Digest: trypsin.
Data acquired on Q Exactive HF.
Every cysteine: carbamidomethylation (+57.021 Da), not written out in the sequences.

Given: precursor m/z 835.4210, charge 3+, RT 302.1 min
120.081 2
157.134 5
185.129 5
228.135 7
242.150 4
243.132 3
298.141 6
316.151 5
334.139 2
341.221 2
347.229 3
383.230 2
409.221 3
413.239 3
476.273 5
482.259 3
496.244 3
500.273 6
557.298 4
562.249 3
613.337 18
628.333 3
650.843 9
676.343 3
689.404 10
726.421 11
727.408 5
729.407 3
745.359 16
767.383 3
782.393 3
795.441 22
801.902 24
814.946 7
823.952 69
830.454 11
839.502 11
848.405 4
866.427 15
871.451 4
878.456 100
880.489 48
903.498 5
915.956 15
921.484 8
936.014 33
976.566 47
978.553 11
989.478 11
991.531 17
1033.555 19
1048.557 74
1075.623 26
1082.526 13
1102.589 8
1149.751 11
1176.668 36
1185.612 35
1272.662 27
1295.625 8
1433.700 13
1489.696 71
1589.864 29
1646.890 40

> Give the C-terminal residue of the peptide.
Arginine, written R.

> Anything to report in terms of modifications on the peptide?
No modification to report.

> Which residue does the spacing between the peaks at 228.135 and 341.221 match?
The gap equals 113.086 and corresponds to leucine or isoleucine (L/I), which has a residue mass of 113.084.

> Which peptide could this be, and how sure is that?
1. GAVLADFVEIGCSHGLPMQISFR [confident]

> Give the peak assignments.
F immonium = 120.081 | int(LA-CO) = 157.134 | int(LA) = 185.129 | b3 = 228.135 | int(QI) = 242.150 | int(EI) = 243.132 | int(ADF) = 334.139 | b4 = 341.221 | y3 = 409.221 | y13++ = 745.359 | y14++ = 801.902 | y15++ = 866.427 | y7 = 878.456 | y16++ = 915.956 | y17++ = 989.478 | y8 = 991.531 | y9 = 1048.557 | y19++ = 1082.526 | y10 = 1185.612 | y11 = 1272.662 | y13 = 1489.696

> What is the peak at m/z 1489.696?
Identity of m/z 1489.696: y13 - the last 13 residues (GCSHGLPMQISFR), charge 1+.

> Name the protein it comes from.
DNA sliding clamp PCNA (BN1205_011200, B9PV46, Toxoplasma gondii), residues 216 to 238.